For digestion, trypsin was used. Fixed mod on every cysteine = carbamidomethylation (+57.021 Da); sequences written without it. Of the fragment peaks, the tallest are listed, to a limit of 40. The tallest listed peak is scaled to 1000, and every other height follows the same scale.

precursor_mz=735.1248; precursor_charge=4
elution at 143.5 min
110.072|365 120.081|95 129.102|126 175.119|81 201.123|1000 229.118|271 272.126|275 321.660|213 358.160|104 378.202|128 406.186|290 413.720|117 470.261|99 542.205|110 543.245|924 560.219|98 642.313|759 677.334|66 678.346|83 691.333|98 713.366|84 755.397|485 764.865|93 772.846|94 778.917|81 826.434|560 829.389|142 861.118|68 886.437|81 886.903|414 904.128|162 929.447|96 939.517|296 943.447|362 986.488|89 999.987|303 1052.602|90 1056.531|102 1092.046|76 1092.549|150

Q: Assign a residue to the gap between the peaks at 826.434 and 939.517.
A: gap=113.083; residue=leucine or isoleucine (L/I); residue mass=113.084

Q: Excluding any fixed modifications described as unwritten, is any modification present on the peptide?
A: Nope.

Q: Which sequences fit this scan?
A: {"DIEDSIKGELSGHFEDLLLAIVHCAR": 0.99}

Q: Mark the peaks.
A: imm(H) = 110.07, imm(F) = 120.08, y1 = 175.12, a2 = 201.12, b2 = 229.12, y4++ = 272.13, y5++ = 321.66, b3 = 358.16, y6++ = 378.20, y3 = 406.19, y7++ = 413.72, y8++ = 470.26, b5-H2O = 542.21, y4 = 543.25, b5 = 560.22, y5 = 642.31, b13++ = 691.33, y6 = 755.40, b14++ = 764.87, y13++ = 778.92, y7 = 826.43, b15++ = 829.39, b16++ = 886.90, y8 = 939.52, b17++ = 943.45, b18++ = 999.99, y9 = 1052.60, b19++ = 1056.53, b20++ = 1092.05, b20++ isotope = 1092.55

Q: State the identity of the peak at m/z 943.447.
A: At m/z 943.447 the ion is b17++, which denotes the first 17 residues (DIEDSIKGELSGHFEDL), charge 2+.

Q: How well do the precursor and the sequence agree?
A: Against the calculated m/z of 735.1248, the error is 0.0 ppm.

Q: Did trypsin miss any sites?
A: Missed cleavage count: 1; located after K7.